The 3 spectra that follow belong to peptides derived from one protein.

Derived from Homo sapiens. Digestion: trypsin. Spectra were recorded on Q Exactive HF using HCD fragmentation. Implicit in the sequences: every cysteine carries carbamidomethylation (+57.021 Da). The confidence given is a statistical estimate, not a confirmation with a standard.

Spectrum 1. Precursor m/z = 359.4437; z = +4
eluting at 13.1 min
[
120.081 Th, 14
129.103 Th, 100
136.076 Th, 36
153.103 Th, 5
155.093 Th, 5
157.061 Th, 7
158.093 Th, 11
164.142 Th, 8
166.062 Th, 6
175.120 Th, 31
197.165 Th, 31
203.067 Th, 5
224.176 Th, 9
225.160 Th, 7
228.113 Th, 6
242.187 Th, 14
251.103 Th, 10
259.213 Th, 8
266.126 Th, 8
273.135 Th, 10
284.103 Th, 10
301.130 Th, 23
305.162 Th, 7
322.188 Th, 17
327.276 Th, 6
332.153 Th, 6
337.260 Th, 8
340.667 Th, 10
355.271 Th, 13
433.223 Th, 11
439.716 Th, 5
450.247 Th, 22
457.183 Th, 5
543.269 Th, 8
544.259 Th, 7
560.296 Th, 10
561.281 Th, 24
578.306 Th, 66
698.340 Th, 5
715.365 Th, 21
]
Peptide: KIISDYHQQFR 99%
Labelled peaks:
[
120.081 Th, 14 = imm. F
129.103 Th, 100 = ?
136.076 Th, 36 = imm. Y
153.103 Th, 5 = ?
155.093 Th, 5 = ?
157.061 Th, 7 = ?
158.093 Th, 11 = y(1)-17
164.142 Th, 8 = ?
166.062 Th, 6 = ?
175.120 Th, 31 = y(1)
197.165 Th, 31 = ?
203.067 Th, 5 = internal SD
224.176 Th, 9 = b(2)-18
225.160 Th, 7 = b(2)-17
228.113 Th, 6 = ?
242.187 Th, 14 = b(2)
251.103 Th, 10 = ?
259.213 Th, 8 = ?
266.126 Th, 8 = internal HQ
273.135 Th, 10 = internal YH-28
284.103 Th, 10 = ?
301.130 Th, 23 = internal YH
305.162 Th, 7 = y(2)-17
322.188 Th, 17 = y(2)
327.276 Th, 6 = a(3)
332.153 Th, 6 = ?
337.260 Th, 8 = b(3)-18
340.667 Th, 10 = ?
355.271 Th, 13 = b(3)
433.223 Th, 11 = y(3)-17
439.716 Th, 5 = y(6)^2+
450.247 Th, 22 = y(3)
457.183 Th, 5 = ?
543.269 Th, 8 = ?
544.259 Th, 7 = ?
560.296 Th, 10 = y(4)-18
561.281 Th, 24 = y(4)-17
578.306 Th, 66 = y(4)
698.340 Th, 5 = y(5)-17
715.365 Th, 21 = y(5)
]

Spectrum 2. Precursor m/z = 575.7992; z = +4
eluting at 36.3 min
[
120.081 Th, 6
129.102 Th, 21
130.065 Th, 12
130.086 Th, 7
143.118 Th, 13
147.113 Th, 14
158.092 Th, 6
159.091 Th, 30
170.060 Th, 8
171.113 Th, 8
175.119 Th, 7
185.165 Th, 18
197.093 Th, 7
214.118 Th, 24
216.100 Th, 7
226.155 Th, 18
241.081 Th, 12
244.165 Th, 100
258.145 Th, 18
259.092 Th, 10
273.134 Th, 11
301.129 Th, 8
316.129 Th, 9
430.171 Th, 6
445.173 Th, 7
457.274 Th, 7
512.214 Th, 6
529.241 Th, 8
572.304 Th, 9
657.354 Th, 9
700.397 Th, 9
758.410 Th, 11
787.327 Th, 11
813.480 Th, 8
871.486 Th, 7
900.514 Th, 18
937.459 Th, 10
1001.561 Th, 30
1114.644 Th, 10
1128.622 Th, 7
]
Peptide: VNWEEEAASGLLTSLKDNVPK 99%
Labelled peaks:
[
120.081 Th, 6 = ?
129.102 Th, 21 = y(1)-18
130.065 Th, 12 = ?
130.086 Th, 7 = y(1)-17
143.118 Th, 13 = internal GL-28
147.113 Th, 14 = y(1)
158.092 Th, 6 = ?
159.091 Th, 30 = imm. W
170.060 Th, 8 = ?
171.113 Th, 8 = internal GL
175.119 Th, 7 = ?
185.165 Th, 18 = ?
197.093 Th, 7 = b(2)-17
214.118 Th, 24 = b(2)
216.100 Th, 7 = internal ASG
226.155 Th, 18 = y(2)-18
241.081 Th, 12 = internal EE-18
244.165 Th, 100 = y(2)
258.145 Th, 18 = internal SGL
259.092 Th, 10 = internal EE
273.134 Th, 11 = internal NW-28
301.129 Th, 8 = internal NW
316.129 Th, 9 = internal WE
430.171 Th, 6 = internal NWE
445.173 Th, 7 = internal WEE
457.274 Th, 7 = y(4)
512.214 Th, 6 = b(4)-17
529.241 Th, 8 = b(4)
572.304 Th, 9 = y(5)
657.354 Th, 9 = ?
700.397 Th, 9 = y(6)
758.410 Th, 11 = ?
787.327 Th, 11 = b(6)
813.480 Th, 8 = y(7)
871.486 Th, 7 = ?
900.514 Th, 18 = y(8)
937.459 Th, 10 = ?
1001.561 Th, 30 = y(9)
1114.644 Th, 10 = y(10)
1128.622 Th, 7 = ?
]

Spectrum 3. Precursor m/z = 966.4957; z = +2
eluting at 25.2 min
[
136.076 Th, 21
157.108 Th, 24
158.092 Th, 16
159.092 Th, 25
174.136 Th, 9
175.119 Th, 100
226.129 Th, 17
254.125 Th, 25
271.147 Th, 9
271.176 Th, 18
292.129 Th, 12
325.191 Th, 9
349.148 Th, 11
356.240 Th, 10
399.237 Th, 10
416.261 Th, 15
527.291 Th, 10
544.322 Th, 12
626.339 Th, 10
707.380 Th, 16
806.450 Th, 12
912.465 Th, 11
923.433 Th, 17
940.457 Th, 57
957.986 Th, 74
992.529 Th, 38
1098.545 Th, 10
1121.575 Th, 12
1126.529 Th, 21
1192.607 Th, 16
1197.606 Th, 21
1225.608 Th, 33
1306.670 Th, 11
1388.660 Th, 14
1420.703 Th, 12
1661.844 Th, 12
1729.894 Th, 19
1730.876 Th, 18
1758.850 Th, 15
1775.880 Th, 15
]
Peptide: RNLQNNAEWVYQGAIR 99%
Labelled peaks:
[
136.076 Th, 21 = imm. Y
157.108 Th, 24 = y(1)-18
158.092 Th, 16 = y(1)-17
159.092 Th, 25 = imm. W
174.136 Th, 9 = ?
175.119 Th, 100 = y(1)
226.129 Th, 17 = ?
254.125 Th, 25 = b(2)-17
271.147 Th, 9 = b(2)
271.176 Th, 18 = y(2)-17
292.129 Th, 12 = internal YQ
325.191 Th, 9 = ?
349.148 Th, 11 = internal YQG
356.240 Th, 10 = a(3)
399.237 Th, 10 = y(4)-17
416.261 Th, 15 = y(4)
527.291 Th, 10 = y(5)-17
544.322 Th, 12 = y(5)
626.339 Th, 10 = b(5)
707.380 Th, 16 = y(6)
806.450 Th, 12 = y(7)
912.465 Th, 11 = a(8)
923.433 Th, 17 = b(8)-17
940.457 Th, 57 = b(8)
957.986 Th, 74 = precursor-17^2+
992.529 Th, 38 = y(8)
1098.545 Th, 10 = a(9)
1121.575 Th, 12 = y(9)
1126.529 Th, 21 = b(9)
1192.607 Th, 16 = y(10)
1197.606 Th, 21 = a(10)
1225.608 Th, 33 = b(10)
1306.670 Th, 11 = y(11)
1388.660 Th, 14 = b(11)
1420.703 Th, 12 = y(12)
1661.844 Th, 12 = y(14)
1729.894 Th, 19 = ?
1730.876 Th, 18 = ?
1758.850 Th, 15 = y(15)-17
1775.880 Th, 15 = y(15)
]

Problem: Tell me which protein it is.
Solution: Apolipoprotein B-100 (APOB, P04114).